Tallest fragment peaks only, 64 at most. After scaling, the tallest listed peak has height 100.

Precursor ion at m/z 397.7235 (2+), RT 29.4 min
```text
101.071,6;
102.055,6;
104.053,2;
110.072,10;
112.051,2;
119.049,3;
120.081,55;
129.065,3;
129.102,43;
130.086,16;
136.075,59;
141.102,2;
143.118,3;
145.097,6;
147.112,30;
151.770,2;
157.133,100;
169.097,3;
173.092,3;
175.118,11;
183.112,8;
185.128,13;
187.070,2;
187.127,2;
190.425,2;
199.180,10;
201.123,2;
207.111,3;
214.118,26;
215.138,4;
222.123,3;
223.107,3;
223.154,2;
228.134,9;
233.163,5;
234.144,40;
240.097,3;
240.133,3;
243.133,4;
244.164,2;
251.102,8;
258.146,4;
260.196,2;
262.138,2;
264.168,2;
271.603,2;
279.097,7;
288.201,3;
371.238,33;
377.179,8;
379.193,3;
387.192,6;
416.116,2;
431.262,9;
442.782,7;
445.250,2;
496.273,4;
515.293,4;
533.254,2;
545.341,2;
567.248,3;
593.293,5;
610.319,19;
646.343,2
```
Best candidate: ALNVYSK
How sure: 80%
Neutral mass: 793.432 Da
What each peak is:
y1-18: 129.10
y1-17: 130.09
imm. Y: 136.08
y1: 147.11
a2: 157.13
b2: 185.13
internal NV: 214.12
internal YS-28: 223.11
internal LN: 228.13
y2: 234.14
internal YS: 251.10
internal NVY: 377.18
y3-18: 379.19
y4: 496.27
y5-17: 593.29
y5: 610.32

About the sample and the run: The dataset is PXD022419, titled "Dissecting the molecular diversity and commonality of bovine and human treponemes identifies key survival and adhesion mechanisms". Sample details: material: cell pellet. Digest: trypsin. Instrument = Q Exactive.